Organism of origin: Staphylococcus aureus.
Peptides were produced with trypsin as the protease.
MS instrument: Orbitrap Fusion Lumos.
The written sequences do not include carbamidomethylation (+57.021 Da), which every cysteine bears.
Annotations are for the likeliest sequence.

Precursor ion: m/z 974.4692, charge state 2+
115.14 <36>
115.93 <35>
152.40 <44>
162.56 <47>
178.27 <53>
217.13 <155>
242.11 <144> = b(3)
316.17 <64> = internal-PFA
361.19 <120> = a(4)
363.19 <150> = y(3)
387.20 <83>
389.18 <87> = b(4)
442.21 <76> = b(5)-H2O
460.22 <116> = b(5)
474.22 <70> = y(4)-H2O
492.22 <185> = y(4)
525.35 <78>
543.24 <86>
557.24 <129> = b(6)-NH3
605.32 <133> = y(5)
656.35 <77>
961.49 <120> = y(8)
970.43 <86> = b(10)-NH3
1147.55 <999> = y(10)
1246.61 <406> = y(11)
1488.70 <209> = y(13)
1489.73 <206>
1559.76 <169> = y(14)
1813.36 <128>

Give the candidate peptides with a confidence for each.
  SGPFANQVGEVQEIETDK (confidence 99%)

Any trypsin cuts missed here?
None present.

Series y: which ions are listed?
y3, y4, y5, y8, y10, y11, y13 and y14.

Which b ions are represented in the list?
b3, b4 and b5.